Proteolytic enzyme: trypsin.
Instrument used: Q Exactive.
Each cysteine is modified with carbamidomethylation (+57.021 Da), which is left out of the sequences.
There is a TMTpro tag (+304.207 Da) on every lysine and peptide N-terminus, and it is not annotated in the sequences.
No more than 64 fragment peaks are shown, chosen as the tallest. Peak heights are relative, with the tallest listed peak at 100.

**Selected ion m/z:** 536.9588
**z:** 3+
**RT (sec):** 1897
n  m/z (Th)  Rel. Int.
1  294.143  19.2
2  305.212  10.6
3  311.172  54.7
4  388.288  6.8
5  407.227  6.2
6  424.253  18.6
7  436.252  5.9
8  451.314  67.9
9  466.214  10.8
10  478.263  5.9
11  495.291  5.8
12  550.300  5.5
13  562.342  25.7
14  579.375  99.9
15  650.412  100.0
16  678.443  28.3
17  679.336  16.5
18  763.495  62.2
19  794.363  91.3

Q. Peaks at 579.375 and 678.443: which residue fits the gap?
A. The observed gap, 99.068, agrees with the residue mass of valine (V), 99.068.

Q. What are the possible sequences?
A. MNEDHVQK (99%)

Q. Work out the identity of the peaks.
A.
* 451.314 = y1 +K
* 579.375 = y2 +Q
* 678.443 = y3 +V
* 436.252 = b1 +M
* 550.300 = b2 +N
* 679.336 = b3 +E
* 794.363 = b4 +D
* 466.214 = b5^2+ +H
* 305.212 = tag ion

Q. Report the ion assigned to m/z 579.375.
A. You are looking at y2 at m/z 579.375, which corresponds to the last 2 residues (QK), charge 1+.